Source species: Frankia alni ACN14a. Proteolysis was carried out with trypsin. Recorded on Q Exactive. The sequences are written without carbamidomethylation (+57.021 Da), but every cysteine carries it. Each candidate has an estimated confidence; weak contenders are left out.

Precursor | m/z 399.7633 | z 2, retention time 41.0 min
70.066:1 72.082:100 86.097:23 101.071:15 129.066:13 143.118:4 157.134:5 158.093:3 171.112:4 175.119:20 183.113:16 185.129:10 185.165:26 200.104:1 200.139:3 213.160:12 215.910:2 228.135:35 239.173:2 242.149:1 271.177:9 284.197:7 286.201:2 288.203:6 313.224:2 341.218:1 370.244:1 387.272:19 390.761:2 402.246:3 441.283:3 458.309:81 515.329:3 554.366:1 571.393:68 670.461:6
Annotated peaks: immonium V (72.082), immonium L/I (86.097), a2 (101.071), b2 (129.066), internal AV-CO (143.118), internal LA-CO (157.134), y1-NH3 (158.093), internal AV (171.112), y1 (175.119), internal LA (185.129), internal VL-CO (185.165), a3 (200.139), internal VL (213.160), b3 (228.135), y2-NH3 (271.177), internal AVL (284.197), y5++ (286.201), y2 (288.203), a4 (313.224), b4 (341.218), y3-NH3 (370.244), y3 (387.272), precursor-H2O++ (390.761), y4-NH3 (441.283), y4 (458.309), y5-NH3 (554.366), y5 (571.393), y6 (670.461)
Best hit: GAVLAVLR
Posterior probability: 0.99
Competing matches: none close
Monoisotopic mass: 797.5123 Da
Error: -0.3 ppm
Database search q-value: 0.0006
Protein: Small RNA 2'-O-methyltransferase (FRAAL0279, Q0RTY9)
Location: 286-293
Neutral mass: 797.512 Da
Stretches of unproven order: G1-A2